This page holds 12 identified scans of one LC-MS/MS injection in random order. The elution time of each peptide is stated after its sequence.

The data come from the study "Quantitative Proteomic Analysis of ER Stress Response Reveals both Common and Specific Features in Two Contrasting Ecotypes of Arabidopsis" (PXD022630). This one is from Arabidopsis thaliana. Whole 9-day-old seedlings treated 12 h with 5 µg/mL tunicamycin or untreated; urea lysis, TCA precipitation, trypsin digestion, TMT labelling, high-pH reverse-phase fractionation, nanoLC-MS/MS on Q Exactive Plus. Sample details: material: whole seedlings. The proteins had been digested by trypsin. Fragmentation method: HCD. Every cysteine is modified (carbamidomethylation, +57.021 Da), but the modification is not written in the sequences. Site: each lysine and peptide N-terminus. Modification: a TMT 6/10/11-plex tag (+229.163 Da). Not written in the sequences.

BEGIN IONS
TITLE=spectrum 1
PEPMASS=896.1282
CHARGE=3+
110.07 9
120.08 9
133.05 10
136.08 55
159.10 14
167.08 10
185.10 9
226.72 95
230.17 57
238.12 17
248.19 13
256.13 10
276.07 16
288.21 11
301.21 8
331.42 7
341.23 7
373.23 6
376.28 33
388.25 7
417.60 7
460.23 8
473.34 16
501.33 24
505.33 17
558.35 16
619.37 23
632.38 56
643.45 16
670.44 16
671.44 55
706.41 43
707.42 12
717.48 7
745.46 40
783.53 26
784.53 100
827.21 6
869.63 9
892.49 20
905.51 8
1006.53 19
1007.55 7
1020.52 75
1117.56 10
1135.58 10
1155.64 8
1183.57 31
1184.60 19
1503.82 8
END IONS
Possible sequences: {"ASIMICDYPSAIENWSNEK": "99%"}
Labelled peaks: immonium C(cam) 133.05, immonium Y 136.08, immonium W 159.10, internal PS-H2O 167.08, internal PS 185.10, cleaved tag 230.17, internal PSA-H2O 238.12, internal PSA 256.13, internal CD 276.07, b1 301.21, y1 376.28, b2 388.25, a3 473.34, b3 501.33, y2 505.33, y3 619.37, b4 632.38, y4 706.41, y4 M+1 707.42, b5 745.46, y5 892.49, y6 1006.53, b7 1020.52, y7-H2O 1117.56, y7 1135.58
Eluted at 40.5 min

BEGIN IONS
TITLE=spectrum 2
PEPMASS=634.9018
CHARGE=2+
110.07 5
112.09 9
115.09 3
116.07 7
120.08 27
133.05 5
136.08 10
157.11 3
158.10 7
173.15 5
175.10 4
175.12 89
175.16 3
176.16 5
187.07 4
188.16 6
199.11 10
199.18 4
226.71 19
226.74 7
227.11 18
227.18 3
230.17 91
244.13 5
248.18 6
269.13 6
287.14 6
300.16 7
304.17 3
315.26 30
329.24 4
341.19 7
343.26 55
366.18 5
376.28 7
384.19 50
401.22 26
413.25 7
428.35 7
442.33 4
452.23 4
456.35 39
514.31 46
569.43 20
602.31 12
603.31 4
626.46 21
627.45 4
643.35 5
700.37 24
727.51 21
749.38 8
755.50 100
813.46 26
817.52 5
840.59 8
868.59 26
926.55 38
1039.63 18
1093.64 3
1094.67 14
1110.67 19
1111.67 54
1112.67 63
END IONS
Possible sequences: {"LLLGEIPER": "99%"}
Labelled peaks: immonium R-NH3 112.09, y1-H2O 157.11, y1-NH3 158.10, y1 175.12, internal GE 187.07, internal PE-CO 199.11, internal LL-CO 199.18, internal PE 227.11, internal LL 227.18, cleaved tag 230.17, y2-NH3 287.14, internal LGE 300.16, y2 304.17, a1 315.26, b1 343.26, y3-NH3 384.19, y3 401.22, internal LLGE 413.25, a2 428.35, b2 456.35, y4 514.31, b3 569.43, b4 626.46, y5 643.35, y6 700.37, a5 727.51, b5 755.50, y7 813.46, a6 840.59, b6 868.59, y8 926.55
Eluted at 32.9 min

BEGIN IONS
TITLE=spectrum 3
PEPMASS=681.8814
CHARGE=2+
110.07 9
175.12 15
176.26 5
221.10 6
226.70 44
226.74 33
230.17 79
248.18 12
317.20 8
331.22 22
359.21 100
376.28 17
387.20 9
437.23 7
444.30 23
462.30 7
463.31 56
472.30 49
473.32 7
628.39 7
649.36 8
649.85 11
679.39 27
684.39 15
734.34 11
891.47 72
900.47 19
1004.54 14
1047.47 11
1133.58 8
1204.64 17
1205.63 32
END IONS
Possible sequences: {"EIPDTDSK": "90%"}
Labelled peaks: cleaved tag 230.17, a1 331.22, b1 359.21, y1 376.28, y6-H2O++ 437.23, a2 444.30, y2 463.31, b2 472.30, y4 679.39, b4 684.39, y6 891.47, b6 900.47, y7 1004.54
Eluted at 12.1 min

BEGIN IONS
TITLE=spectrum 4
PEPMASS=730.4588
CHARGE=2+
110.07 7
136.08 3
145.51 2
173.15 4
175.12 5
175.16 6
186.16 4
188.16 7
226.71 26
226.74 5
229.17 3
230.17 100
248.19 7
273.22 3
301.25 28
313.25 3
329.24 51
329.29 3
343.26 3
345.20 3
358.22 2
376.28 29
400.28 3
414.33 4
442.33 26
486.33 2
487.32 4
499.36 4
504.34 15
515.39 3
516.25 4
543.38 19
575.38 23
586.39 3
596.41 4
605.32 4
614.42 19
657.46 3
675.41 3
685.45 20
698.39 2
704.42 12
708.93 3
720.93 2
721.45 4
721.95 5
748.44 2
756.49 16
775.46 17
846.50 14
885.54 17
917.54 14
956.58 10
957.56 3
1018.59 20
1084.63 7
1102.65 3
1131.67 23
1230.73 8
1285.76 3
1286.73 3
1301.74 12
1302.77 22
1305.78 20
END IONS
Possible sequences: {"VITAAAEAQK": "99%"}
Labelled peaks: cleaved tag 230.17, a1 301.25, b1 329.24, y1 376.28, a2 414.33, b2 442.33, y2-H2O 486.33, y2-NH3 487.32, y2 504.34, a3 515.39, b3 543.38, y3 575.38, b4-H2O 596.41, b4 614.42, a5 657.46, b5 685.45, y4 704.42, p-H2O++ 721.45, p-NH3++ 721.95, b6 756.49, y5 775.46, y6 846.50, b7 885.54, y7 917.54, y8 1018.59, b9 1084.63, y9 1131.67
Eluted at 17.1 min

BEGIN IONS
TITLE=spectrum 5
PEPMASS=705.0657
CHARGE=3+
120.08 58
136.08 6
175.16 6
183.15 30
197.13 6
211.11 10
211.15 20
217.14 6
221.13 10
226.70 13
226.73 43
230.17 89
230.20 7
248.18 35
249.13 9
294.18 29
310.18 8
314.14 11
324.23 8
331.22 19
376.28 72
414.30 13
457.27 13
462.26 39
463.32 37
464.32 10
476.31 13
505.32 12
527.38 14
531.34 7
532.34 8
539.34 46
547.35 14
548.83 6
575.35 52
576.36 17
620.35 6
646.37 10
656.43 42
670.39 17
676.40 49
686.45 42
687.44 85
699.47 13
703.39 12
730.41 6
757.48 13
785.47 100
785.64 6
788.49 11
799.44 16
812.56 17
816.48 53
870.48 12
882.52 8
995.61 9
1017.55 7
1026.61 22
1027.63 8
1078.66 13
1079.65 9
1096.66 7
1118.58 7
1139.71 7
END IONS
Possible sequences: {"AILEEPITFAEMYK": "99%"}
Labelled peaks: immonium F 120.08, immonium Y 136.08, cleaved tag 230.17, y1 376.28, b2 414.30, b3 527.38, y2 539.34, b4 656.43, y3 670.39, a5 757.48, b5 785.47, y4 799.44, y5 870.48, b6 882.52, b7 995.61, y6 1017.55, b8-H2O 1078.66, b8 1096.66, y7 1118.58
Eluted at 48.6 min

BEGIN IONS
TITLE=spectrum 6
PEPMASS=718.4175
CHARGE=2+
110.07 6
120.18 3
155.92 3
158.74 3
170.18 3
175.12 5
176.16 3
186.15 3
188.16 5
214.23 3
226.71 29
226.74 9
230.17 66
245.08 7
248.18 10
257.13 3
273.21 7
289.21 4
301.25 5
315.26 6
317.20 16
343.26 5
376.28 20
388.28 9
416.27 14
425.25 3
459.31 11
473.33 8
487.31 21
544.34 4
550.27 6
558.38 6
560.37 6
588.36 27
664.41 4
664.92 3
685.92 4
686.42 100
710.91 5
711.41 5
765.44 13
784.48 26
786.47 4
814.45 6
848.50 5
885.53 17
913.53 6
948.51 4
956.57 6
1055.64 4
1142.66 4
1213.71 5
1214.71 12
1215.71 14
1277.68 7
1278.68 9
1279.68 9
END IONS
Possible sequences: {"SVATPEVM[+15.9949]K": "90%"}
Labelled peaks: cleaved tag 230.17, a1 289.21, b1 317.20, y1 376.28, a2 388.28, b2 416.27, a3 459.31, b3 487.31, y3-CH4SO 558.38, a4 560.37, b4 588.36, p-CH4SO++ 686.42, y5-CH4SO 784.48, a6 786.47, b6 814.45, a7 885.53, b7 913.53, y7-CH4SO 956.57, y8-CH4SO 1055.64
Eluted at 14.2 min

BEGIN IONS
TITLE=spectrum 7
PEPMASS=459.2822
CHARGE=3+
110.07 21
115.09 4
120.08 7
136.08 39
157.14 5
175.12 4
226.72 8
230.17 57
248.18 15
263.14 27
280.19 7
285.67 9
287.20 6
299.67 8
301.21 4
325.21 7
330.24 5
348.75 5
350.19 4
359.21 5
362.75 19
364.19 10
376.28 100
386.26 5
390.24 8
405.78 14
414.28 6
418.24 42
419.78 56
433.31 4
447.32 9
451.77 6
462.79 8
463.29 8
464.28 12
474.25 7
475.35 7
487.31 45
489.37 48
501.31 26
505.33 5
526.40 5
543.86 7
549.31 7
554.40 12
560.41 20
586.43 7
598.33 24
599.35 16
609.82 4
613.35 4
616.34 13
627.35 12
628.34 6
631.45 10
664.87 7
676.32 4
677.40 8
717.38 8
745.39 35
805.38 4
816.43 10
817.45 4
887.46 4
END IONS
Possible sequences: {"GMPTEAALK": "99%"}
Labelled peaks: cleaved tag 230.17, b1 287.20, y1 376.28, a2 390.24, b2 418.24, y2 489.37, y3 560.41, b4-H2O 598.33, b4 616.34, y4 631.45, a5 717.38, b5 745.39, b6 816.43, b7 887.46
Eluted at 19.9 min

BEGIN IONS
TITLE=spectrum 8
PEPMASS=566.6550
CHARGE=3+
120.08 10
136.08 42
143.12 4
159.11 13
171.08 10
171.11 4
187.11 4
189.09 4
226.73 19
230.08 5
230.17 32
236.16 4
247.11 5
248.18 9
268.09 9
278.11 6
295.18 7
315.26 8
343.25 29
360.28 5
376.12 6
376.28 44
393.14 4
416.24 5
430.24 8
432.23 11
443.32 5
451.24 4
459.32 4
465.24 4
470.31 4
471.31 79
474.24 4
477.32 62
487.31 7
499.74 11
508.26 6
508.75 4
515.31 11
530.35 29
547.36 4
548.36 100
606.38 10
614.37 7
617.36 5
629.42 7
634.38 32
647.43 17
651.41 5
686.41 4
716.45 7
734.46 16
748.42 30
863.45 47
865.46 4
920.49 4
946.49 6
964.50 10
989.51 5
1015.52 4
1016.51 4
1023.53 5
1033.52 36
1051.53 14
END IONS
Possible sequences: {"LQYNDTSVATK": "90%"}
Labelled peaks: immonium Y 136.08, internal VA-CO 143.12, internal SV-CO 159.11, internal TS-H2O 171.08, internal VA 171.11, internal SV 187.11, internal TS 189.09, internal ND 230.08, cleaved tag 230.17, internal YN 278.11, a1 315.26, b1 343.25, y1 376.28, internal YND 393.14, a2 443.32, y2-H2O 459.32, b2 471.31, y2 477.32, y3-H2O 530.35, y3 548.36, a3 606.38, b3-NH3 617.36, y4-H2O 629.42, b3 634.38, y4 647.43, y5-H2O 716.45, y5 734.46, b4 748.42, b5 863.45, b6-H2O 946.49, b6 964.50, a7 1023.53, b7-H2O 1033.52, b7 1051.53
Eluted at 17.6 min

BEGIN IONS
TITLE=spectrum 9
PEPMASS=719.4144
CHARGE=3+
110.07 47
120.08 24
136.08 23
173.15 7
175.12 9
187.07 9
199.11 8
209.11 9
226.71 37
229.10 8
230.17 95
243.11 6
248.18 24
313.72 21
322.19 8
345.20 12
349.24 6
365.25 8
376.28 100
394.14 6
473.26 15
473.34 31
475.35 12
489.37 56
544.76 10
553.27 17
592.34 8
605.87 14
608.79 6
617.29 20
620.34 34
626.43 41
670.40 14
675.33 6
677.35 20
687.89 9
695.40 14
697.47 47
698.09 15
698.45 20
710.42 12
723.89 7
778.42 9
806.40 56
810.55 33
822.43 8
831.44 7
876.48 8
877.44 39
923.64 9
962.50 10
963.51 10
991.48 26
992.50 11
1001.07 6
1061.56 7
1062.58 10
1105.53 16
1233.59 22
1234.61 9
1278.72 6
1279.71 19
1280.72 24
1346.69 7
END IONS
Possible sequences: {"DQFGEANNQIIAHLK": "99%"}
Labelled peaks: immonium H 110.07, immonium F 120.08, internal GE 187.07, internal AH 209.11, internal NN 229.10, cleaved tag 230.17, internal NQ 243.11, y3++ 313.72, internal IAH 322.19, b1 345.20, y4++ 349.24, y1 376.28, b2 473.26, y2 489.37, a3 592.34, b3 620.34, y3 626.43, b4 677.35, y4 697.47, a5 778.42, b5 806.40, y5 810.55, b6 877.44, y6 923.64, b7 991.48, b7 M+1 992.50, b8 1105.53, b9 1233.59
Eluted at 28.0 min

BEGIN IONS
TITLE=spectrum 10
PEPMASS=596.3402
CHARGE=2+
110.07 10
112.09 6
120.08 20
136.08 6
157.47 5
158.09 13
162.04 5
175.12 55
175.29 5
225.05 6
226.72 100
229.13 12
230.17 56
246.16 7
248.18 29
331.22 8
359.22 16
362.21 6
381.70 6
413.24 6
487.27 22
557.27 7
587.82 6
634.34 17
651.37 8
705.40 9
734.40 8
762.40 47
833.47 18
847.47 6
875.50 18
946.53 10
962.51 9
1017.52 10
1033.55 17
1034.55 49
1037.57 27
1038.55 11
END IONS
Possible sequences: {"EQFQIAAR": "90%"}
Labelled peaks: immonium R-NH3 112.09, immonium F 120.08, y1-NH3 158.09, y1 175.12, y2-NH3 229.13, cleaved tag 230.17, y2 246.16, a1 331.22, b1 359.22, b2 487.27, p-NH3++ 587.82, b3 634.34, y6 705.40, a4 734.40, b4 762.40, y7 833.47, b5 875.50, b6 946.53
Eluted at 14.3 min

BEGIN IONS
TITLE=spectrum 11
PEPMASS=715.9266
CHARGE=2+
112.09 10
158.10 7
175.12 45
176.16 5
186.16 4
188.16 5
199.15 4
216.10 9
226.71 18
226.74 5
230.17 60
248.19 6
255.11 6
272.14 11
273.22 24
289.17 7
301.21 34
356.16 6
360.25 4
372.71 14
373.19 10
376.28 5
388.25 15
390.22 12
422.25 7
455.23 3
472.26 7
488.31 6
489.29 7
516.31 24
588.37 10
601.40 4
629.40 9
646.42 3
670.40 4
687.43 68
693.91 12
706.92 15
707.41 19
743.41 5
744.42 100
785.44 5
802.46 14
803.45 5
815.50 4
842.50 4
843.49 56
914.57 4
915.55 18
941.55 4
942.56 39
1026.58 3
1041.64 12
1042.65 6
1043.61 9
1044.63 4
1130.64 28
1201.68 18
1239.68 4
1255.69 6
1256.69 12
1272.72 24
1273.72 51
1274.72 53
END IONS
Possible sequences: {"ASQLDVVVTNR": "99%"}
Labelled peaks: immonium R-NH3 112.09, y1-NH3 158.10, y1 175.12, internal VV 199.15, internal SQ 216.10, cleaved tag 230.17, y2-NH3 272.14, a1 273.22, y2 289.17, b1 301.21, a2 360.25, y3-NH3 373.19, b2 388.25, y3 390.22, y4-NH3 472.26, a3 488.31, y4 489.29, b3 516.31, a4 601.40, b4 629.40, y6-NH3 670.40, y6 687.43, p-H2O++ 706.92, p-NH3++ 707.41, b5 744.42, y7-NH3 785.44, y7 802.46, y7 M+1 803.45, a6 815.50, b6 843.49, a7 914.57, y8 915.55, b7 942.56, y9-NH3 1026.58, b8 1041.64, b8 M+1 1042.65, y9 1043.61, y9 M+1 1044.63, y10 1130.64
Eluted at 18.1 min

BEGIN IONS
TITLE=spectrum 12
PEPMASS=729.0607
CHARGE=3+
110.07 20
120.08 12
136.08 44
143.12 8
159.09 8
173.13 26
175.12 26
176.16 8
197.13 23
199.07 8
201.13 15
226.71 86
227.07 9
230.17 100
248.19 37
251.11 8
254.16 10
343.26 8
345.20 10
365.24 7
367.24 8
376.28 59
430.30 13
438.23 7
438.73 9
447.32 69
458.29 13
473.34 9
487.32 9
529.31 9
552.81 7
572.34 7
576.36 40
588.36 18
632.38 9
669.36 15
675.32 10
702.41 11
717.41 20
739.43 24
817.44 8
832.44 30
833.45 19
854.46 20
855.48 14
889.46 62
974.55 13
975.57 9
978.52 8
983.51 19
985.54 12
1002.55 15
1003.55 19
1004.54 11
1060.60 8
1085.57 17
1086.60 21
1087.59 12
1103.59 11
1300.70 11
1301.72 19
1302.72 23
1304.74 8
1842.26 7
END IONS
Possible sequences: {"LSGTEDGLTVEDYEAK": "99%"}
Labelled peaks: immonium Y 136.08, cleaved tag 230.17, b1 343.26, y1 376.28, b2 430.30, y2 447.32, b3 487.32, y3 576.36, b4 588.36, b5 717.41, y4 739.43, b6 832.44, b6 M+1 833.45, y5 854.46, y5 M+1 855.48, b7 889.46, a8 974.55, a8 M+1 975.57, y6 983.51, b8 1002.55, b8 M+1 1003.55, b8 M+2 1004.54, b9-H2O 1085.57, b9 1103.59
Eluted at 27.6 min